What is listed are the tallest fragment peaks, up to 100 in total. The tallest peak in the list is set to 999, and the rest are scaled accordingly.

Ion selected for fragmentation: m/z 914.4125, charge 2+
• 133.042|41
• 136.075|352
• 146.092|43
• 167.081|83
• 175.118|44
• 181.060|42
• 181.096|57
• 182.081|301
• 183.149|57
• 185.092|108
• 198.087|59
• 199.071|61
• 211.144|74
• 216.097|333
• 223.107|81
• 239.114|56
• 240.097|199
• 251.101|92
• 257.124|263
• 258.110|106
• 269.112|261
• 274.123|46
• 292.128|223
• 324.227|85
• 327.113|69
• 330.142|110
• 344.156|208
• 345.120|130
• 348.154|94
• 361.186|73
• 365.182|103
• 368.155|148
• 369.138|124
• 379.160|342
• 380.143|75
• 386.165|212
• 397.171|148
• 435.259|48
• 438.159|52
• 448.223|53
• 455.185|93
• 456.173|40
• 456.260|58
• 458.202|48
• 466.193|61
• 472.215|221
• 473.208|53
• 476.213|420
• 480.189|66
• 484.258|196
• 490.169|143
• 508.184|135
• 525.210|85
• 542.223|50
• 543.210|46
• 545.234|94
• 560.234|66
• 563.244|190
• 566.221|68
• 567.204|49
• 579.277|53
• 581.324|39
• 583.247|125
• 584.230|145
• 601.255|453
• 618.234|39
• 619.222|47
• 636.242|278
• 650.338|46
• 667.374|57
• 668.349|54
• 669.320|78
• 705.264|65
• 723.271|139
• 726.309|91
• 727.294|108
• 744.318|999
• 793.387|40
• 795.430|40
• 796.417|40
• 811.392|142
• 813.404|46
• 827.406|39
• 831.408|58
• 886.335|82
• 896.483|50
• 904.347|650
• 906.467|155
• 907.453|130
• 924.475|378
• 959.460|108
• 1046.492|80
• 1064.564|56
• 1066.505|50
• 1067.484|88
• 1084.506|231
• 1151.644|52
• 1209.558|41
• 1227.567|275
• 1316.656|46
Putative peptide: SQQQEPLLC(cam)PSYQSY (secure)
Error: -2.2 ppm
Share of listed intensity explained: 75%
Bond coverage: 11 of 14
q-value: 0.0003
Observed mass: 1826.810 Da
Termini: one end was not made by the enzyme
Order not fixed by the main ion series: S1-Q2, P6-L7, P10-S11
Identified fragments: imm C(cam) (133.042), imm Y (136.075), PS-H2O internal (167.081), y1+ (182.081), PL-CO internal (183.149), PS internal (185.092), b2-H2O+ (198.087), b2-NH3+ (199.071), PL internal (211.144), b2+ (216.097), y2-H2O+ (251.101), QQ internal (257.124), y2+ (269.112), LC(cam) internal (274.123), YQ internal (292.128), PLL internal (324.227), C(cam)PS-H2O internal (327.113), PSY-H2O internal (330.142), b3+ (344.156), C(cam)PS internal (345.120), PSY internal (348.154), QQE-H2O internal (368.155), y3-H2O+ (379.160), y3-NH3+ (380.143), QQE internal (386.165), y3+ (397.171), b4-NH3+ (455.185), LC(cam)PS internal (458.202), SYQS internal (466.193), b4+ (472.215), PSYQ internal (476.213), PLLC(cam) internal (484.258), C(cam)PSY internal (508.184), y4-H2O+ (542.223), y4-NH3+ (543.210), y4+ (560.234), PSYQS internal (563.244), b5-H2O+ (583.247), b5-NH3+ (584.230), b5+ (601.255), y6-H2O+ (726.309), y6-NH3+ (727.294), y6+ (744.318), b7-H2O+ (793.387), b7+ (811.392), y7-H2O+ (886.335), a8+ (896.483), y7+ (904.347), b8-H2O+ (906.467), b8-NH3+ (907.453), b8+ (924.475), b9-H2O+ (1066.505), b9-NH3+ (1067.484), b9+ (1084.506), y10-H2O+ (1209.558), y10+ (1227.567)

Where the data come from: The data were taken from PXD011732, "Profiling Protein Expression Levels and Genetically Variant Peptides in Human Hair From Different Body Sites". Taxonomy: Homo sapiens. Digestion of the proteins employed trypsin. Mass spectrometer Q Exactive, fragmentation HCD.